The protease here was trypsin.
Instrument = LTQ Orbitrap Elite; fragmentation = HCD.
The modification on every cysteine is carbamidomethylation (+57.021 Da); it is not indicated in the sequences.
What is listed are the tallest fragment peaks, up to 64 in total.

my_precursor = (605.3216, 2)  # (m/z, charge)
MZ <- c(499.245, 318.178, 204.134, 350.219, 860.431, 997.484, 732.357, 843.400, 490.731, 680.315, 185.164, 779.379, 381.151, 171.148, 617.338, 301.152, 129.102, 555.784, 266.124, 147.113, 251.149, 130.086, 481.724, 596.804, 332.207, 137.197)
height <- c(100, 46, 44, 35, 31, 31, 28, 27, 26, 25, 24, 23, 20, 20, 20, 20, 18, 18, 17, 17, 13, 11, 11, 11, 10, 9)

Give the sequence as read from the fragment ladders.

From precursor m/z 605.3216 and charge 2+, the neutral mass comes to 1208.629 Da.

y ladder from the C-terminus, baseline water + proton = 19.018:
y1 147.113: +128.095 = K
y2 204.134: +57.021 = G
y3 318.178: +114.044 = N
y5 617.338: +299.160 = a gap that fits L/I + W (order open)
y6 732.357: +115.019 = D
y7 860.431: +128.074 = Q
y8 997.484: +137.053 = H
Mass difference, last y ion to MH+: 212.15 = a gap that fits L/I + V (order open)

b ladder (N-terminus first), start = proton (1.007):
b ion 350.219: +349.212 = a gap, not read here
b ion 779.379: +429.160 = a gap, not read here

From b 779.379, y 617.338 and the neutral mass: 186.07 = W
From b 779.379, y 318.178 and the neutral mass: 113.09 = L/I

That gives {212.15}HQDWLNGK; these steps do not settle the rest. Read L as L or I.

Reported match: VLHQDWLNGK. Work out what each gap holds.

212.15 = VL (calculated 212.152)
Total: 1208.630 Da calculated, 1208.629 Da from the precursor.

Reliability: very strong, 99%
Fragment matches: y1+ +K 147.113, y2+ +G 204.134, y3+ +N 318.178, y5+ +WL 617.338, y6+ +D 732.357, y7+ +Q 860.431, y8+ +H 997.484, y8++ 499.245, y9++ +L 555.784, b3+ +VLH 350.219, b6+ +QDW 779.379, y1-H2O+ 129.102, y1-NH3+ 130.086, y3-NH3+ 301.152, y7-NH3+ 843.400, y8-NH3++ 490.731, b3-H2O+ 332.207, a2+ 185.164, prec-NH3++ 596.804, int. LH 251.149, int. HQ 266.124, int. HQD 381.151